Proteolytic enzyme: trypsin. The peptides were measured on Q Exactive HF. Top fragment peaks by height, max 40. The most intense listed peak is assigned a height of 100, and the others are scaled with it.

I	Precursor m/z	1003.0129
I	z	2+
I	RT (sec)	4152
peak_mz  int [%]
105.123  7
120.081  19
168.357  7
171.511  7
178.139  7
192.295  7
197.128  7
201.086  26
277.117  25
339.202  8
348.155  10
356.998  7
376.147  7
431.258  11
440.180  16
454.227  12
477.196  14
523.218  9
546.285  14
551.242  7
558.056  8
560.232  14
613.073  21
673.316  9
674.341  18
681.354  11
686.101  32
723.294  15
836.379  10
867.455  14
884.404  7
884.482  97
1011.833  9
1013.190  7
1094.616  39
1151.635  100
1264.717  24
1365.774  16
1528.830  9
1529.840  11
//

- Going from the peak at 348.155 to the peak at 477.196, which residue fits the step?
  The two peaks differ by 129.041; this matches glutamate (E), residue mass 129.043.

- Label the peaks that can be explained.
  431.258  y4
546.285  y5
674.341  y6
884.482  y8
1094.616  y10
1151.635  y11
1264.717  y12
1365.774  y13
1528.830  y14
201.086  b2
348.155  b3
477.196  b4
867.455  y8-NH3
723.294  b6-H2O
836.379  b7-H2O
277.117  int(EF)
339.202  int(PIQ)
440.180  int(FEY)
454.227  int(PIQD)
681.354  int(PIQDNL)
120.081  F immonium
1529.840  y14 isotope

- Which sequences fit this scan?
  AEFEYTIGPIPIQDNLGK
Conf.: high